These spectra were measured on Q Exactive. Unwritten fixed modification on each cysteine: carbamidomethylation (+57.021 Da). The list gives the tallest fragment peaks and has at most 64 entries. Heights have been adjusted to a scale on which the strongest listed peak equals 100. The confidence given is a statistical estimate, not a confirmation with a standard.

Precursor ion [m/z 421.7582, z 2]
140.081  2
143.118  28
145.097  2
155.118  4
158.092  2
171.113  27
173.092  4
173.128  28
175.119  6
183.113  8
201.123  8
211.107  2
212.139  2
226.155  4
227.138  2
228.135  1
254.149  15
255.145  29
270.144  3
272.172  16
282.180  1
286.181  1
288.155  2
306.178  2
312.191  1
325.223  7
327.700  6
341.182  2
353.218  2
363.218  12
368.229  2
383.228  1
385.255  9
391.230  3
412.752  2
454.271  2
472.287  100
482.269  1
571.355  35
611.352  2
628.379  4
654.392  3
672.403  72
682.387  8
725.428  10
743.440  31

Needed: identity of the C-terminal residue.
Arginine (R).

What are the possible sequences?
  VTK[Acetyl]ISPR [0.95]
  VTK[Acetyl]SIPR [0.05]

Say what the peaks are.
143.118 (imm(K(ac))), 158.092 (y1-NH3), 173.128 (a2), 175.119 (y1), 183.113 (b2-H2O), 201.123 (b2), 228.135 (y4-NH3++), 255.145 (y2-NH3), 272.172 (y2), 353.218 (b3-H2O), 363.218 (y6-H2O++), 412.752 (prec-H2O++), 454.271 (y4-H2O), 472.287 (y4), 725.428 (y6-H2O), 743.440 (y6)